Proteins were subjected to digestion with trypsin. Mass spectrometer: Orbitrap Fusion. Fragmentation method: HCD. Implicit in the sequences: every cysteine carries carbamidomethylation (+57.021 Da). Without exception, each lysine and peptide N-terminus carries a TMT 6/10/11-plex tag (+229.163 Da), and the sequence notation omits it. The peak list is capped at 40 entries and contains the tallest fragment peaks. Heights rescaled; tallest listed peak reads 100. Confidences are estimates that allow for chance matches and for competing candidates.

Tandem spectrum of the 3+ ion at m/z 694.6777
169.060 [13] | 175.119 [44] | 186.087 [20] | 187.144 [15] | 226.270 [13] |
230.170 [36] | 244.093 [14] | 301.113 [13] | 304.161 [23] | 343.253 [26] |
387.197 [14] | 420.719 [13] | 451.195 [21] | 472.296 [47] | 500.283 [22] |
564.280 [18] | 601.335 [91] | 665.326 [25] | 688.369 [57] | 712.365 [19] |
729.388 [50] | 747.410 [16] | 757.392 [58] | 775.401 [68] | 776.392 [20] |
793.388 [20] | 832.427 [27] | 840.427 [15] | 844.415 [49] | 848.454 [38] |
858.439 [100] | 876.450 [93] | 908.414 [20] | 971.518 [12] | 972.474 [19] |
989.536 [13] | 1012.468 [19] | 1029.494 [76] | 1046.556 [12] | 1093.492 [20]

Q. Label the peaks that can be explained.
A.
175.12	y1
304.16	y2
451.20	y3
564.28	y4
665.33	y5
793.39	y6
908.41	y7
1093.49	y9
343.25	b1
472.30	b2
601.34	b3
688.37	b4
775.40	b5
876.45	b6
989.54	b7
1046.56	b8
387.20	y3-CH4SO
500.28	y4-CH4SO
729.39	y6-CH4SO
844.42	y7-CH4SO
972.47	y8-CH4SO
1029.49	y9-CH4SO
757.39	b5-H2O
858.44	b6-H2O
971.52	b7-H2O
747.41	a5
848.45	a6
186.09	internal-GQ
244.09	internal-QD
301.11	internal-GQD
230.17	tag ion

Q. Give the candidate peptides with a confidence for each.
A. LEESSTIGQDQTLM(ox)ER [firm]

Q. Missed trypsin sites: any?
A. No site was missed.

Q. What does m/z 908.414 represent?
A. m/z 908.414 is assigned as y7, that is, the last 7 residues (DQTLMER), charge 1+.

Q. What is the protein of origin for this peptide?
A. SRSF protein kinase 1 (SRPK1, Q96SB4), residues 330 to 345.

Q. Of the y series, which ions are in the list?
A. y1, y2, y3, y4, y5, y6, y7 and y9.